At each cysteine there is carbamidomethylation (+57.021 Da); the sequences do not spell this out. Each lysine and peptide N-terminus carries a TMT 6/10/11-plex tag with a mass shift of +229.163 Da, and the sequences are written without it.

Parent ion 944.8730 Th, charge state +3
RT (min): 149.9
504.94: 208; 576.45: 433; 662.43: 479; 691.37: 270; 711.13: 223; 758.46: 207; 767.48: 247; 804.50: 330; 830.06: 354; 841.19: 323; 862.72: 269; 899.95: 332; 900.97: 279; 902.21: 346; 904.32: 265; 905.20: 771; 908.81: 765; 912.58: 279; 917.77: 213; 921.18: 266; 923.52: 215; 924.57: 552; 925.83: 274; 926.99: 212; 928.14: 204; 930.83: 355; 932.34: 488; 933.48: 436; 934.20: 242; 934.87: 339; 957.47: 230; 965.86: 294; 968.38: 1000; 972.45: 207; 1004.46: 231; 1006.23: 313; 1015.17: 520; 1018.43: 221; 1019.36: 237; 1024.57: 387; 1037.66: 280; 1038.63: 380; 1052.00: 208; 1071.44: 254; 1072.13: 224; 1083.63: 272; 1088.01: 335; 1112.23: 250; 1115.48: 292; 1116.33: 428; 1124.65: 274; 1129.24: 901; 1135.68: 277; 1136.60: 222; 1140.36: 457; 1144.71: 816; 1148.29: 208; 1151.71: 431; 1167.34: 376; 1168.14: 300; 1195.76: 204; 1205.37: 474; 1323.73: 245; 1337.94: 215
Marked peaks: 1129.24 is b18++ | 905.20 is b14++ | 1015.17 is b16++ | 662.43 is b10++ | 576.45 is y3 | 1024.57 is y7 | 1038.63 is y16++ | 1167.34 is y18++ | 804.50 is y5 | 841.19 is b13++ | 1135.68 is y8-NH3 | 691.37 is y4 | 767.48 is b12++ | 1323.73 is b10 | 711.13 is b11++ | 1136.60 is y8-NH3 isotope | 758.46 is b12-H2O++ | 1195.76 is y19++
Interpretation: NVGTRPINLEPIFQGYIDSLK
Posterior probability: 0.99
Modifications: only the fixed ones
Monoisotopic mass: 2831.5951 Da
Bonds covered: 11 of 20
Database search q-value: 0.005
Source protein: Keratin, type II cytoskeletal 2 epidermal (KRT2, P35908)
Location: 217-237
Organism: Homo sapiens
Observed mass: 2831.597 Da
Cleavage: one end was not made by the enzyme

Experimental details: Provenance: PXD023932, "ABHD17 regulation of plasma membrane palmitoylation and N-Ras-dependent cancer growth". Sampled organism(s): Homo sapiens. The protease used was trypsin. MS2 fragmentation method: CID. The fragment scans are low resolution (about ±0.5 m/z).